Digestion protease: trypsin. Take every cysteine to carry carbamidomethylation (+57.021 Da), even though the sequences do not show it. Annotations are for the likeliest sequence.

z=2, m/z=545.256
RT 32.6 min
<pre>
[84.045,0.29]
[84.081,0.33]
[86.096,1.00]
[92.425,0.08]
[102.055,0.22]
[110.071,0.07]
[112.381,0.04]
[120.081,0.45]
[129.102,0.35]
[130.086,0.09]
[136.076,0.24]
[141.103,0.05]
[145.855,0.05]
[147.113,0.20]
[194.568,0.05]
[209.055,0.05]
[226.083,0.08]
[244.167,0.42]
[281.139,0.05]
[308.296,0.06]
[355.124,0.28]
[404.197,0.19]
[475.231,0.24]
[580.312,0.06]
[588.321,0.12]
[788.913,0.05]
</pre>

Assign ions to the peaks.
y_1 at 147.11 | y_2 at 244.17 | y_3 at 404.20 | y_4 at 475.23 | y_5 at 588.32 | b_2 at 226.08 | b_3 at 355.12 | y_1-H2O at 129.10 | y_1-NH3 at 130.09 | b_2-NH3 at 209.06 | a_1 at 84.05 | imm(K-NH3) at 84.08 | imm(L/I) at 86.10 | imm(E) at 102.06 | imm(F) at 120.08

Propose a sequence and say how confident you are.
  [-17.0265]-QNEFLACPK - 99%

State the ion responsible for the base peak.
The identity of the m/z 86.096 peak is imm(L/I): the immonium ion of leucine or isoleucine.

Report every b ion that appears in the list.
b2 and b3.

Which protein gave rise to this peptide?
Arginine decarboxylase (AA977_04680, A0A1A9HD94, Helicobacter pylori), residues 175 to 183; number of other genes with the same peptide: 6.

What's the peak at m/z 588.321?
That peak, m/z 588.321, is y_5: the last 5 residues (LACPK), charge 1+.